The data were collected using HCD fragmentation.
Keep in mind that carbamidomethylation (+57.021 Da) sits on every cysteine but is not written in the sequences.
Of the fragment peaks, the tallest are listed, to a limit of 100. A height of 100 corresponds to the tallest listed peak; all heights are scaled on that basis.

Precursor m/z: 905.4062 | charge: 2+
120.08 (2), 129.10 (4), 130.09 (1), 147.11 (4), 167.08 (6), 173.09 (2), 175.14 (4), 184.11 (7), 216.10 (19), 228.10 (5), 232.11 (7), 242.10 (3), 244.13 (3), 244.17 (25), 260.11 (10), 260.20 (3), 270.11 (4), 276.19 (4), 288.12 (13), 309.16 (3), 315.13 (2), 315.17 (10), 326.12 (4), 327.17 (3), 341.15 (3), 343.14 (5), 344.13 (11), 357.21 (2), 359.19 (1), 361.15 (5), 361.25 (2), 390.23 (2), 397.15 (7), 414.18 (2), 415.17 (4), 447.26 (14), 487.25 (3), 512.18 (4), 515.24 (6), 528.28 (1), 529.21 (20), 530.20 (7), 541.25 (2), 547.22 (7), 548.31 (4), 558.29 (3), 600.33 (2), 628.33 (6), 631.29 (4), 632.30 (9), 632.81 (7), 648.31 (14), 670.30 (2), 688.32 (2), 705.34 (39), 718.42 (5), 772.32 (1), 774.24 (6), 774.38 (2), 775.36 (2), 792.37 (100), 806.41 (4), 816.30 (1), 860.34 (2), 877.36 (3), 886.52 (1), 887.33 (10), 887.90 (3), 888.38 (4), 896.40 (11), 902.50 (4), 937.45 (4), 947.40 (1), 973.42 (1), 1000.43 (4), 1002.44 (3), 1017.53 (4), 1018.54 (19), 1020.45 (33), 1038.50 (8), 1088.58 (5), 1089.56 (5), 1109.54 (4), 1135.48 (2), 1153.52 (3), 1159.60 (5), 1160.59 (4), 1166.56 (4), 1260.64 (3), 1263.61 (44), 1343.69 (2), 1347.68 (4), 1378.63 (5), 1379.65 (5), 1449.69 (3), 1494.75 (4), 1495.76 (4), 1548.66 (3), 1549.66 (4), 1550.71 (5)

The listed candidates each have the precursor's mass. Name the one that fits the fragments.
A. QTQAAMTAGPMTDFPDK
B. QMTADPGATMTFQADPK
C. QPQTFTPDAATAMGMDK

The answer is B, QMTADPGATMTFQADPK. Compare the matched b and y ions: 4 for A, 17 for B and 2 for C.

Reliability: fairly confident
Matched peaks: 1263.61 is y_12; 244.17 is y_2; 529.21 is b_5-H2O; 288.12 is internal TAD; 896.40 is p-H2O++; 344.13 is b_3-NH3; 260.11 is b_2; 632.30 is y_12++; 1038.50 is y_9; 547.22 is b_5; 232.11 is a_2; 1378.63 is y_13; 343.14 is b_3-H2O; 1550.71 is y_15; 361.15 is b_3; 937.45 is y_8; 147.11 is y_1; 415.17 is b_4-NH3; 806.41 is y_7; 1166.56 is y_11; 1549.66 is b_15-H2O isotope; 1109.54 is y_10; 129.10 is y_1-H2O; 270.11 is internal DPG; 242.10 is b_2-H2O; 341.15 is internal ADPG; 1548.66 is b_15-H2O; 1449.69 is y_14; 558.29 is y_5; 327.17 is internal PGAT; 414.18 is b_4-H2O; 315.13 is internal QAD; 120.08 is Imm-F; 359.19 is y_3; 130.09 is y_1-NH3